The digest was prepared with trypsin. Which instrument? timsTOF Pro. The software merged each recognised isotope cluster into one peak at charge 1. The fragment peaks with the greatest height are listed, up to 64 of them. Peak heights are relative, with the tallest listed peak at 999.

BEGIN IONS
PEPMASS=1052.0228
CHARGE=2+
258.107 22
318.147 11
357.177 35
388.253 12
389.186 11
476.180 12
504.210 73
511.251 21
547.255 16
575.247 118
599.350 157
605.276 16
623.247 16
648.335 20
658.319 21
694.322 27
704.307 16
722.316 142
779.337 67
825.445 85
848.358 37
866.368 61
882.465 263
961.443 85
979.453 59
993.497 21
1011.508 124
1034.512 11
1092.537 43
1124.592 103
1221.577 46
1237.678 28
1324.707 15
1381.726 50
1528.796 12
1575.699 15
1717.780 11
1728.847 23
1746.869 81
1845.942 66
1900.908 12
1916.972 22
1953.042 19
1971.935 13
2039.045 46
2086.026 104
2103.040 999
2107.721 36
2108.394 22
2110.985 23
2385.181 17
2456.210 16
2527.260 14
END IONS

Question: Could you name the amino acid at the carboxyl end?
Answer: Lysine (K).

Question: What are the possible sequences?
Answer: DAAVM(+15.99)AFGSILEGPEPNQLK - confident, 99%

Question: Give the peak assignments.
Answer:
  388.253 y3 +QLK
  599.350 y5 +PN
  825.445 y7 +PE
  882.465 y8 +G
  1011.508 y9 +E
  1124.592 y10 +L
  1237.678 y11 +I
  1324.707 y12 +S
  1381.726 y13 +G
  1528.796 y14 +F
  1746.869 y16 +M(+15.99)A
  1845.942 y17 +V
  1916.972 y18 +A
  258.107 b3 +DAA
  357.177 b4 +V
  504.210 b5 +M(+15.99)
  575.247 b6 +A
  722.316 b7 +F
  779.337 b8 +G
  866.368 b9 +S
  979.453 b10 +I
  1092.537 b11 +L
  1221.577 b12 +E
  993.497 y9-H2O
  1728.847 y16-H2O
  511.251 b6-CH4SO
  658.319 b7-CH4SO
  704.307 b7-H2O
  848.358 b9-H2O
  961.443 b10-H2O
  547.255 a6
  694.322 a7
  2103.040 precursor
  318.147 AVM(+15.99) internal
  389.186 AAVM(+15.99) internal

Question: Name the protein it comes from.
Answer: Importin subunit beta-1 (Kpnb1, P70168), residues 384 to 403.

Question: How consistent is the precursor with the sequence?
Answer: Since the calculated m/z is 1052.0250, the error works out to -2.1 ppm.

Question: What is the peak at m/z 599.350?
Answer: m/z 599.350 represents y5, namely the last 5 residues (PNQLK), charge 1+.

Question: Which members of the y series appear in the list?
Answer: y3, y5, y7, y8, y9, y10, y11, y12, y13, y14, y16, y17 and y18.